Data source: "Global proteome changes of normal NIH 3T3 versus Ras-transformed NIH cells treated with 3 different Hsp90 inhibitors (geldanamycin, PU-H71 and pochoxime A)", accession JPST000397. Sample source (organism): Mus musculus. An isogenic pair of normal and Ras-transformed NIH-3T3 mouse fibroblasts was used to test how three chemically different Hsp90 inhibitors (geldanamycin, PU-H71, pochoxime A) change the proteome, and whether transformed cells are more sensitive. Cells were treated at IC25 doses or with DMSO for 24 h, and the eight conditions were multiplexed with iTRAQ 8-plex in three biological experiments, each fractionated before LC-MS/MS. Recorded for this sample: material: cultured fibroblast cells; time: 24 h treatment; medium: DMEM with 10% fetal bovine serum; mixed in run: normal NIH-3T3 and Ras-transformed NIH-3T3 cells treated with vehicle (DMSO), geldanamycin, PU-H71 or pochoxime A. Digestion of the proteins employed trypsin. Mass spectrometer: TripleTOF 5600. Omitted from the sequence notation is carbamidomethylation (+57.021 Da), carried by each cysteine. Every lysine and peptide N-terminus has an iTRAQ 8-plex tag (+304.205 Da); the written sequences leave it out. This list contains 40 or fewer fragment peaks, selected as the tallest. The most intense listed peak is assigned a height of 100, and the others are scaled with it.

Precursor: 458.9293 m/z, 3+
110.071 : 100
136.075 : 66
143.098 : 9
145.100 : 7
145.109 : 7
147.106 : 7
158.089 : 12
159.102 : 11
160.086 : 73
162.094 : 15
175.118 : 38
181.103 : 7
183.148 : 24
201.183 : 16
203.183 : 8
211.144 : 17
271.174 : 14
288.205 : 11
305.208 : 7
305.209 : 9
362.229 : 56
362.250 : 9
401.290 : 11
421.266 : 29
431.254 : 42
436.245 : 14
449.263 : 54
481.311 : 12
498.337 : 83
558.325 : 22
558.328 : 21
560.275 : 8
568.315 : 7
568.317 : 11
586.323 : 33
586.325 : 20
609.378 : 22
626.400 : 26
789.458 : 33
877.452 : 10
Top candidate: GSHYQPILR
Certainty: 99%
PTMs: only the fixed ones; Formula: C55[13C]7H99N18[15N]O16; Error: -4.5 ppm; Intensity explained: 73%; Cleavages seen: 8 of 8; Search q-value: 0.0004; From protein: DNA (cytosine-5)-methyltransferase 1 (Dnmt1, P13864); Protein positions: 1405-1413; Observed mass: 1373.766 Da; Residues whose order the peaks leave open: none
Peak assignments: 110.071 immonium H, 498.337 y4, 136.075 immonium Y, 362.229 b1, 449.263 b2, 431.254 b2-H2O, 175.118 y1, 789.458 y6, 421.266 a2, 626.400 y5, 183.148 int(PI-CO), 609.378 y5-NH3, 558.328 a3, 586.325 b3, 211.144 int(PI), 271.174 y2-NH3, 481.311 y4-NH3, 158.089 y1-NH3, 401.290 y3, 288.205 y2, 877.452 b5, 305.209 intact tag, 568.315 b3-H2O